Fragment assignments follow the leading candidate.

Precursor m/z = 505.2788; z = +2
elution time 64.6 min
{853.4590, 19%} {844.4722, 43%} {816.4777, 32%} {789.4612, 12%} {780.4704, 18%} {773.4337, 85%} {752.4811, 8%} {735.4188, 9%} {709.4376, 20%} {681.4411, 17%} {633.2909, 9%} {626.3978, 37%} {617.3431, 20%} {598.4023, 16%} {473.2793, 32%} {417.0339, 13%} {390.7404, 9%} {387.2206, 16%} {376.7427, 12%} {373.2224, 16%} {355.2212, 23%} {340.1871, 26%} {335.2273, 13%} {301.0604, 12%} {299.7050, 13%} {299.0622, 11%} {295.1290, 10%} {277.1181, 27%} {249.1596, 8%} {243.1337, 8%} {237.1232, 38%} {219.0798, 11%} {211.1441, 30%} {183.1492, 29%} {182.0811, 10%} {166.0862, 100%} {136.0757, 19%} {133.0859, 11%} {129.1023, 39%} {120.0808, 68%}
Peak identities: 120.08 F immonium, 129.10 a2, 166.09 y1, 219.08 M[Oxidation]A internal, 237.12 y2, 387.22 b7^2, 473.28 precursor-CH4SO^2, 598.40 a6, 626.40 b6, 709.44 b7-CH4SO, 773.43 b7, 780.47 b8-CH4SO, 789.46 y7-CH4SO, 816.48 a8, 844.47 b8, 853.46 y7
ID: GVIRSLM[Oxidation]AF
P(correct): 0.99
Other possibilities: none
Mods: oxidation on M7
Chemical formula: C45H76N12O12S
Calculated monoisotopic mass: 1008.5426 Da
Bonds covered: 4 of 8
Protein match: Splicing factor 3B subunit 3 (SF3B3, Q15393)
Residues: 60-68
Protein's organism: Homo sapiens
Residues whose order the peaks leave open: G1-V2, I3-L6

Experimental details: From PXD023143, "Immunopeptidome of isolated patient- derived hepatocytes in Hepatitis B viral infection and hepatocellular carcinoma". Species of origin: Homo sapiens. Recorded for this sample: extract: HLA-I bound peptides (immunoprecipitation). Take into account that no protease digestion was applied to these peptides. Fragmentation by HCD; spectra measured on Orbitrap Fusion Lumos.